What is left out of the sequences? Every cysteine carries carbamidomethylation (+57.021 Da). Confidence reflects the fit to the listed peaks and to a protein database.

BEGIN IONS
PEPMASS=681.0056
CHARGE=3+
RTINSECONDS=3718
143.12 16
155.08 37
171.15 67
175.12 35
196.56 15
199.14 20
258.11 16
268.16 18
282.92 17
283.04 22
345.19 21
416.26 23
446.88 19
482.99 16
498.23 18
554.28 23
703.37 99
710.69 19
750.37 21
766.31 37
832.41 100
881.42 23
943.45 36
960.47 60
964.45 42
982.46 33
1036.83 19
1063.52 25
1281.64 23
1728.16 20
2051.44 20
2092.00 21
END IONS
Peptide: VVLGEHDMTVQEGTEQIR
Estimated probability: 99%
Modified residues: none
Formula: C85H141N25O31S
Precursor error: +0.2 ppm
Matched intensity: 59%
Bond coverage: 8 of 17
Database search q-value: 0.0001
Species: Sparus aurata
Order not fixed by the main ion series: L3-M8, G13-E15, Q16-I17
Fragment assignments:
mz,ion
171.15,a2
175.12,y1
199.14,b2
258.11,internal-QE
416.26,y3
703.37,y6
832.41,y7
881.42,b8
943.45,y8-NH3
960.47,y8
964.45,b9-H2O
982.46,b9
1063.52,b10-H2O

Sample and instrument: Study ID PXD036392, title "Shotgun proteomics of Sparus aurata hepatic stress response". The sample was obtained from Sparus aurata. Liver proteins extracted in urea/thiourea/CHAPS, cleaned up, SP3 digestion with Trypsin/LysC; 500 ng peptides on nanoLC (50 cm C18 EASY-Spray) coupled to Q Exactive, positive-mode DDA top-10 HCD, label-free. The sample: material: liver; trial: overcrowding; time: 54 days. Protein digestion was performed with trypsin. Analysis was carried out on Q Exactive.